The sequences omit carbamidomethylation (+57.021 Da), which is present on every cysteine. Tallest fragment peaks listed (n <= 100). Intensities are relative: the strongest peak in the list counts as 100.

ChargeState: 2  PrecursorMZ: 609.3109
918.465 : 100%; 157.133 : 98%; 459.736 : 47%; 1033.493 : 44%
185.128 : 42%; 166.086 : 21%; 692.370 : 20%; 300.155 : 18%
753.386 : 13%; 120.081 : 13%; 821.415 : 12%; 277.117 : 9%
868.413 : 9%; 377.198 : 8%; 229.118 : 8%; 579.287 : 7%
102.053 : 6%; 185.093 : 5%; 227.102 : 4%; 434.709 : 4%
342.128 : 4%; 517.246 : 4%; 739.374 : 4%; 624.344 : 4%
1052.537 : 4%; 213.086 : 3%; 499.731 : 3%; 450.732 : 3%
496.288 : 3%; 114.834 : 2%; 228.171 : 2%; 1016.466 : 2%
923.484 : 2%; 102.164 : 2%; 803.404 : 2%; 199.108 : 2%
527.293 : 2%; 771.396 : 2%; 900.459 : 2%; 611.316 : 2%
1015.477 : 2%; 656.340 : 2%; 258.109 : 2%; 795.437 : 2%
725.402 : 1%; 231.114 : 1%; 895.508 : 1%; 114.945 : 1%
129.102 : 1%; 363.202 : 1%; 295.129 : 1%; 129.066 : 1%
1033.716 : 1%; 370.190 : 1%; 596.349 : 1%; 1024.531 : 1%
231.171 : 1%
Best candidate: AIDPELRGAEF (confident)
Calculated mass: 1216.6088 Da
Backbone bonds with an ion: 8 of 10
From protein: Hormone-sensitive lipase (LIPE, Q05469)
Protein positions: 517-527
Protein's organism: Homo sapiens
Measured neutral mass: 1216.607 Da
Order taken from the database: A1-I2, G8-A9
Assigned peaks:
imm F	120.08
GA internal	129.07
a2	157.13
y1	166.09
DP-CO internal	185.09
b2	185.13
PE-CO internal	199.11
DP internal	213.09
PE internal	227.10
ID internal	229.12
GAE internal	258.11
y2-H2O	277.12
y2	295.13
b3	300.16
DPE internal	342.13
y8-H2O++	450.73
y8++	459.74
PELR internal	496.29
y9++	517.25
y5	579.29
PELRGA internal	624.34
y6	692.37
b7	795.44
y7-H2O	803.40
y7	821.42
y8-H2O	900.46
y8	918.47
y9-H2O	1015.48
y9-NH3	1016.47
y9	1033.49
b10	1052.54

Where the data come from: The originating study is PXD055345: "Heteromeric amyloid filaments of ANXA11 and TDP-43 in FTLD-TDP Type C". This sample is of Homo sapiens origin. Sample conditions: material: prefrontal cortex, sarkosyl-insoluble filament extract; clinical group: FTLD-TDP type C; extract: sarkosyl-insoluble, chymotrypsin digest; fraction: 1. The proteins had been digested by chymotrypsin. Data were collected with HCD fragmentation on Q Exactive Plus.